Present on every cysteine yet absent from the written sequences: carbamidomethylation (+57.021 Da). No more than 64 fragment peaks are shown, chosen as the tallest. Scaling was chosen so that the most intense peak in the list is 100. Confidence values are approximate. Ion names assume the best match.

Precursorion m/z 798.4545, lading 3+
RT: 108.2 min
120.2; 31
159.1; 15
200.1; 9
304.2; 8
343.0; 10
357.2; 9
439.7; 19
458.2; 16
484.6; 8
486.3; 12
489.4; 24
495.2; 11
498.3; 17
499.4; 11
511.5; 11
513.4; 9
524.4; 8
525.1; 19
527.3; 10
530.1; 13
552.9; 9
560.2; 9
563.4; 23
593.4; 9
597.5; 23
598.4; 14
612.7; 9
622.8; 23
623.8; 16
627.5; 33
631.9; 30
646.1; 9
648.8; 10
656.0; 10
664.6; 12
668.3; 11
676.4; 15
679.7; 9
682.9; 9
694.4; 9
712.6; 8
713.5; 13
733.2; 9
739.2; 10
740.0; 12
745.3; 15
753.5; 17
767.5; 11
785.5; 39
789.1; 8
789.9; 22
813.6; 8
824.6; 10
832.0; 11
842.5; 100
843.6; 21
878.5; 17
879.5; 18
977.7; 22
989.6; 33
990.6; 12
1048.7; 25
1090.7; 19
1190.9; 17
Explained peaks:
ion	m/z
y2 +ER	304.2
y5 +PLI	627.5
y7 +GT	785.5
y8 +G	842.5
y9 +F	989.6
y10 +T	1090.7
y14++	745.3
b6	563.4
b7 +T	664.6
b12	1190.9
y4-NH3	513.4
y7-H2O or b15-H2O++	767.5
b17-H2O++ or y8-H2O	824.6
imm(F)	120.2
y8 isotope	843.6
y9 isotope	990.6
Best candidate: AAPPLLTLQDVALTFGGTPLIER - 99%
Calculated monoisotopic mass: 2392.3366 Da | Precursor mass error: +2.1 ppm | Explained intensity: 38% | Bonds covered: 10 of 22

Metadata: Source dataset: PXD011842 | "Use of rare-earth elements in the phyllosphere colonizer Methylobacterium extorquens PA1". The sample originates from Methylorubrum extorquens PA1. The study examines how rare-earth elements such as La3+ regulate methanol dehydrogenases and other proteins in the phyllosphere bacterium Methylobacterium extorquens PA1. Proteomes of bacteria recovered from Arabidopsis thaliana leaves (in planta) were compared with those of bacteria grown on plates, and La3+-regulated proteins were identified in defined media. Conditions of this sample: strain: PA1; material: bacterial cells. Proteins were proteolysed with trypsin. Spectra were recorded on Orbitrap Fusion using HCD fragmentation. Fragments were measured at unit resolution, so match them within 0.5 m/z.